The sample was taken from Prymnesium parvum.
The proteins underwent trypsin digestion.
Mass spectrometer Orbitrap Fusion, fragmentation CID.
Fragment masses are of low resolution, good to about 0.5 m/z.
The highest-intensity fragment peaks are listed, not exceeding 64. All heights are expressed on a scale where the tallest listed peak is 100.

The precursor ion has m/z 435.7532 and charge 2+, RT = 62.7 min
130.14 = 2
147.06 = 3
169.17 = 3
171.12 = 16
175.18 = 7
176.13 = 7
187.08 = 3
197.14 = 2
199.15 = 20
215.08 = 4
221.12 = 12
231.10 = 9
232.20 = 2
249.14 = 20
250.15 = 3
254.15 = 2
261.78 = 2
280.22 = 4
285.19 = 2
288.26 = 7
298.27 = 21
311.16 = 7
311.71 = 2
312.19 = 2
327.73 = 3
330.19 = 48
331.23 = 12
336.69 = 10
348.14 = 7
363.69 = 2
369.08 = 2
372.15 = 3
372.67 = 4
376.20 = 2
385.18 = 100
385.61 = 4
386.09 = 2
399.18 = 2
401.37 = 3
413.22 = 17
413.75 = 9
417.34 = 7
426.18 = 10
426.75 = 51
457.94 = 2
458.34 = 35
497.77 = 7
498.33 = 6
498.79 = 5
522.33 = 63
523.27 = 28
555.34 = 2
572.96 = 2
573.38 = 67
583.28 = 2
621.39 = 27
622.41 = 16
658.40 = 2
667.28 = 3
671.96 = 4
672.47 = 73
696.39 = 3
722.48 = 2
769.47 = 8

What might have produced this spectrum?
TPVDGLLR
Assignment confidence: 99%

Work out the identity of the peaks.
y7^2	385.18
y6	672.47
y5	573.38
precursor-H2O^2	426.75
y4	458.34
b3	298.27
b2	199.15
b4	413.22
a2	171.12
y6^2	336.69
y7	769.47
y1	175.18
y2	288.26
b3-H2O	280.22
b7	696.39
y3	401.37
b6	583.28

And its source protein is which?
Prolycopene isomerase (crtISO, A0A2D2AH26), residues 592 to 599.

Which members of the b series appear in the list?
b2, b3, b4, b6 and b7.

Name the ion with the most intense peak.
m/z 385.18 = y7^2; the last 7 residues (PVDGLLR), charge 2+.

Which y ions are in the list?
y1, y2, y3, y4, y5, y6 and y7.